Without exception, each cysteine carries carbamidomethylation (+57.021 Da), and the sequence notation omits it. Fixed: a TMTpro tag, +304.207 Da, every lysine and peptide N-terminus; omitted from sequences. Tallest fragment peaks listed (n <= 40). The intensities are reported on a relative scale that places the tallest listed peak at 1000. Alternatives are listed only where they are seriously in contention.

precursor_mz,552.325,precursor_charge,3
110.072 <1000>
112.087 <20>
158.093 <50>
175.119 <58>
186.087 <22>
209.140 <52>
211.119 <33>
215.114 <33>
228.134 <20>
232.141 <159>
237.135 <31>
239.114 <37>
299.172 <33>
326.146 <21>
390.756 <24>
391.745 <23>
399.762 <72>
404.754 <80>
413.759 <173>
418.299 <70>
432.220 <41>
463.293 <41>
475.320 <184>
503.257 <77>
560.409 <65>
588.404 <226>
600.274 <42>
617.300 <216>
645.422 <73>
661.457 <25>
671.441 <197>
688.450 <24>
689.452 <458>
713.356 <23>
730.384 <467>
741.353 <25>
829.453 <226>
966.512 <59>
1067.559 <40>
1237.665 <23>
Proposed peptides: {"LGITHVLNAAEGR": "99%"}
PTMs: only the fixed ones | Theoretical neutral mass: 1653.9487 Da | Bonds covered: 11 of 12 | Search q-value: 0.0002 | Taxon: Homo sapiens | Precursor neutral mass: 1653.953 Da
Ion assignments: 175.119 (y1), 232.141 (y2), 432.220 (y4), 503.257 (y5), 617.300 (y6), 730.384 (y7), 829.453 (y8), 966.512 (y9), 1067.559 (y10), 1237.665 (y12), 418.299 (b1), 475.320 (b2), 588.404 (b3), 689.452 (b4), 413.759 (b5^2+), 463.293 (b6^2+), 158.093 (y1-NH3), 215.114 (y2-NH3), 600.274 (y6-NH3), 713.356 (y7-NH3), 671.441 (b4-H2O), 404.754 (b5-H2O^2+), 560.409 (a3), 661.457 (a4), 186.087 (int NA), 209.140 (int HV-CO), 211.119 (int TH-CO), 228.134 (int LN), 237.135 (int HV), 239.114 (int TH), 299.172 (int LNA), 110.072 (imm(H)), 112.087 (imm(R-NH3))

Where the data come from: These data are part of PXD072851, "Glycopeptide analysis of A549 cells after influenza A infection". Protease: trypsin. Method used for fragmentation: HCD.